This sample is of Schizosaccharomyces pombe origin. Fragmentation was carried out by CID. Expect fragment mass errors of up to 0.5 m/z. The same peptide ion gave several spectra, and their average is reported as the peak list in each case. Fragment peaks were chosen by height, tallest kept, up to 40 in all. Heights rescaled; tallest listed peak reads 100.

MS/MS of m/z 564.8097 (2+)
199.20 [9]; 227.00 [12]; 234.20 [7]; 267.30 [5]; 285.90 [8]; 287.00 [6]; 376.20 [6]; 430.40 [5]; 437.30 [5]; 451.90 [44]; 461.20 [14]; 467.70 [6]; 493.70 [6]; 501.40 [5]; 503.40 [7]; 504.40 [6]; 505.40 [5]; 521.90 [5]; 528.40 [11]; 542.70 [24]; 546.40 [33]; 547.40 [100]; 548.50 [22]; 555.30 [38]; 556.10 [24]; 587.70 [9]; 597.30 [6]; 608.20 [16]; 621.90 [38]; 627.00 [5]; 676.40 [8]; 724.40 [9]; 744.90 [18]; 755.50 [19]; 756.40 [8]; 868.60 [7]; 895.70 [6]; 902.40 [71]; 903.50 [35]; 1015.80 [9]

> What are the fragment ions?
234.20 -> y2+ +SK, 461.20 -> y4+ +IN, 608.20 -> y5+ +M[+15.9949], 755.50 -> y6+ +F, 902.40 -> y7+ +F, 451.90 -> y7++, 227.00 -> b2+ +LL, 503.40 -> b4-H2O+, 199.20 -> a2+, 756.40 -> y6+ 13C, 903.50 -> y7+ 13C

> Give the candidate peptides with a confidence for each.
LLFFM[+15.9949]INSK
Conf.: near certain

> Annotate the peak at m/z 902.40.
mz=902.40; ion=y7+; description=the last 7 residues (FFMINSK), charge 1+